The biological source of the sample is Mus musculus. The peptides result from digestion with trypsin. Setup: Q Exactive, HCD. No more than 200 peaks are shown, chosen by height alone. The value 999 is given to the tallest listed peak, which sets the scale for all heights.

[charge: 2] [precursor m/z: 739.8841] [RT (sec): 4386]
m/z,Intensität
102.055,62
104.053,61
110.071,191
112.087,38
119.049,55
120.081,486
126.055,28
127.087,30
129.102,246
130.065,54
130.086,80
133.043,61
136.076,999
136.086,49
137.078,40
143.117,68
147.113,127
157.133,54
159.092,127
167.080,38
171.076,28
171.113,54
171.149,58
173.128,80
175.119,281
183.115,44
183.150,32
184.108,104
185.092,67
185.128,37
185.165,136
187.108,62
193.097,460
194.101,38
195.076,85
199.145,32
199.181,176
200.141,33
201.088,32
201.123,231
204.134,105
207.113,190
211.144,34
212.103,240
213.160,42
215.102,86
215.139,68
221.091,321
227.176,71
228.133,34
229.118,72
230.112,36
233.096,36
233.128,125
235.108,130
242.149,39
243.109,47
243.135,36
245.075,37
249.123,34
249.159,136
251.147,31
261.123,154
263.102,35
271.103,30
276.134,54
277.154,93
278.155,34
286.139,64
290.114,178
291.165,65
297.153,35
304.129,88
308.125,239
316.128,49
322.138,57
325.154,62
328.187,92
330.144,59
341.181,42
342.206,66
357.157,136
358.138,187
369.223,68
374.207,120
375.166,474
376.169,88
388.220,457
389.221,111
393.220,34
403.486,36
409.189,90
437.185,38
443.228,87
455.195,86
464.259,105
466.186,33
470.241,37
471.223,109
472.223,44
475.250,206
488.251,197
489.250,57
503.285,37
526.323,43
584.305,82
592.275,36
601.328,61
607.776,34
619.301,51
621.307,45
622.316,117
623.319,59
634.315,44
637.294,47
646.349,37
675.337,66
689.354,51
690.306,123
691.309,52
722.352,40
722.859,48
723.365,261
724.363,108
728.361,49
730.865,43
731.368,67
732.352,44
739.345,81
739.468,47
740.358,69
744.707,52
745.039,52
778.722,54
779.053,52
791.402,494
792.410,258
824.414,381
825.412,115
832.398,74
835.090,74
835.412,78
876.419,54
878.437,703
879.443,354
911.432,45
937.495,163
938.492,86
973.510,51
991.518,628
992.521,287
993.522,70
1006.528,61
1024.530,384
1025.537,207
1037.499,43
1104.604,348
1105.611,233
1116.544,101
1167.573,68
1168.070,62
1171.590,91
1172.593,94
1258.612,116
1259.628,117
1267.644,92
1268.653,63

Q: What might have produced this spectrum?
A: NPYLLSPTEAFAR (very strong, 99%)

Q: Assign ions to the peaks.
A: 102.06 (imm. E), 112.09 (imm. R-NH3), 120.08 (imm. F), 136.08 (imm. Y), 137.08 (imm. Y isotope), 175.12 (y1), 184.11 (a2), 195.08 (b2-NH3), 212.10 (b2), 286.14 (internal-SPT), 357.16 (b3-H2O), 358.14 (b3-NH3), 374.21 (internal-PYL), 375.17 (b3), 376.17 (b3 isotope), 393.22 (y3), 464.26 (y4), 470.24 (b4-H2O), 471.22 (b4-NH3), 472.22 (b4-NH3 isotope), 488.25 (b4), 489.25 (b4 isotope), 584.31 (b5-NH3), 601.33 (b5), 731.37 (p-NH3^2), 791.40 (y7), 792.41 (y7 isotope), 878.44 (y8), 879.44 (y8 isotope), 973.51 (y9-H2O), 991.52 (y9), 992.52 (y9 isotope), 993.52 (y9 2nd isotope), 1104.60 (y10), 1105.61 (y10 isotope)
Likely interfering peptide: GYSFSLTTFSPSGK, 2+, precursor 739.86. Ions: 147.11 (y1), 204.13 (y2), 221.09 (b2), 291.17 (y3), 308.13 (b3), 388.22 (y4), 455.20 (b4), 475.25 (y5), 622.32 (y6), 723.37 (y7), 824.41 (y8), 937.50 (y9), 1024.53 (y10), 1171.59 (y11)